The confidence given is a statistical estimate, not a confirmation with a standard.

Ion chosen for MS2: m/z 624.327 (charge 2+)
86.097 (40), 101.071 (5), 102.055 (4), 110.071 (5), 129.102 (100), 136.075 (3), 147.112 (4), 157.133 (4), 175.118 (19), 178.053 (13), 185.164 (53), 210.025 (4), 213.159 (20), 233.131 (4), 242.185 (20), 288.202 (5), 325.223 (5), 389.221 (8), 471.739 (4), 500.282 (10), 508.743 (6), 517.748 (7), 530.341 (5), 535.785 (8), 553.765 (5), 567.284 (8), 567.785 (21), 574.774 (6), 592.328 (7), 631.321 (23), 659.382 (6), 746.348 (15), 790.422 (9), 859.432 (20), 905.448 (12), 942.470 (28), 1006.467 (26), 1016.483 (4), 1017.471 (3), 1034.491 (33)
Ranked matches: {"IKM[+15.9949]IDMPVER": "99%"}
PTMs: oxidation on M3
Molecular formula: C53H94N14O16S2
Theoretical neutral mass: 1246.6414 Da
Intensity explained: 44%
Protein: RNA-binding protein with serine-rich domain 1 (Rnps1, Q99M28)
Residues: 187-196
Taxon: Mus musculus
Fragment matches: y1 at 175.118, y4 at 500.282, y5 at 631.321, y6 at 746.348, y7 at 859.432, y8 at 1006.467, y9++ at 567.785, b2 at 242.185, b3 at 389.221, y8-CH4SO at 942.470, y9-CH4SO++ at 535.785, b3-CH4SO at 325.223, p-CH4SO++ at 592.328, immonium L/I at 86.097, immonium E at 102.055

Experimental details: The sample material stems from Mus musculus. The sample: strain: E14TG2a embryonic stem cells; material: nuclear extract; genotype: 3xHA-E2F6 expressing; treatment: anti-HA immunoprecipitation. Which instrument? Q Exactive Plus.